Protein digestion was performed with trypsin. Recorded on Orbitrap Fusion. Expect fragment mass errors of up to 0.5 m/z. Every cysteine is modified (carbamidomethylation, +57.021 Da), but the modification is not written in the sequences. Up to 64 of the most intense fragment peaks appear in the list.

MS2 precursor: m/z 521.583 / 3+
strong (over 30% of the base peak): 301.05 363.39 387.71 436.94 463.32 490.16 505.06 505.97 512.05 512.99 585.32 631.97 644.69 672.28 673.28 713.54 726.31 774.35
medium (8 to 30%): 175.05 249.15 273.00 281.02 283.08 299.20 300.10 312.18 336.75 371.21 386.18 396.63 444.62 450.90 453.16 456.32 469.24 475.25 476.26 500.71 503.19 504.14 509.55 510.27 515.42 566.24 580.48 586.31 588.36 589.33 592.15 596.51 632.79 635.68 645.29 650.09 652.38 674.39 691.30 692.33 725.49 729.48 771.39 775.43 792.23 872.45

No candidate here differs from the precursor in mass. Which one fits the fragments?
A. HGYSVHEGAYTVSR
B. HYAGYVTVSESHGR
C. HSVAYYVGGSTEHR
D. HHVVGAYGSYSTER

Final answer: B, HYAGYVTVSESHGR. In terms of matched b and y ions, the counts are 5 for A, 18 for B, 4 for C and 5 for D.

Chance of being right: 0.99
Assigned peaks:
y1	175.05
b2-H2O	283.08
b2	301.05
y6^2	336.75
y7^2	386.18
b7^2	396.63
y8^2	436.94
y4	456.32
b9^2	490.16
y5	585.32
y5+i	586.31
b5	592.15
y11^2	596.51
y12^2	631.97
y6	672.28
y6+i	673.28
b6	691.30
b6+i	692.33
y13^2	713.54
y7	771.39
b7	792.23
y8	872.45